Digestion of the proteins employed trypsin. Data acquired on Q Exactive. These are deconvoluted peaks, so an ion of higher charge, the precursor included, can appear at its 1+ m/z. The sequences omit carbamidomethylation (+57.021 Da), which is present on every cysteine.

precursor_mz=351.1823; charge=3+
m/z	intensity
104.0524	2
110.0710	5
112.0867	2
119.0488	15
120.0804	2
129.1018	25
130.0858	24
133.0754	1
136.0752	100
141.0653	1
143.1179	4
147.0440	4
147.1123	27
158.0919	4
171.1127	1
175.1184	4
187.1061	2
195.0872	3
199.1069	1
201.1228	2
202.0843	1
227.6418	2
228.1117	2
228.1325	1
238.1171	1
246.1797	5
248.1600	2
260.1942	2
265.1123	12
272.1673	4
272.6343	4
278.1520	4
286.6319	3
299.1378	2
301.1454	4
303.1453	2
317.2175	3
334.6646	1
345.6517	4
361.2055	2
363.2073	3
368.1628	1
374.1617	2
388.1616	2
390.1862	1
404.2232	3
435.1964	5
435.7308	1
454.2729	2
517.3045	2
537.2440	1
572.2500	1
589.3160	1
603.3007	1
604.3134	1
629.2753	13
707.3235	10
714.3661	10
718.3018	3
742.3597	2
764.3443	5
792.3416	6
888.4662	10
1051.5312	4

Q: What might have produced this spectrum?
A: YYRDHGIK (99%)

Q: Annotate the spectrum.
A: 147.1123: y1 | 260.1942: y2 | 317.2175: y3 | 454.2729: y4 | 227.6418: y4 2+ | 363.2073: y6 2+ | 888.4662: y7 | 368.1628: b5 2+ | 792.3416: b6 | 129.1018: y1-H2O | 130.0858: y1-NH3 | 435.7308: y7-H2O 2+ | 388.1616: b6-NH3 2+ | 299.1378: a2 | 764.3443: a6 | 1051.5312: precursor | 143.1179: internal GI-CO | 171.1127: internal GI | 195.0872: internal HG | 435.1964: internal YRD | 110.0710: immonium H | 112.0867: immonium R-NH3 | 136.0752: immonium Y

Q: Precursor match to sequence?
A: With a calculated m/z of 351.1822, the error comes to +0.4 ppm.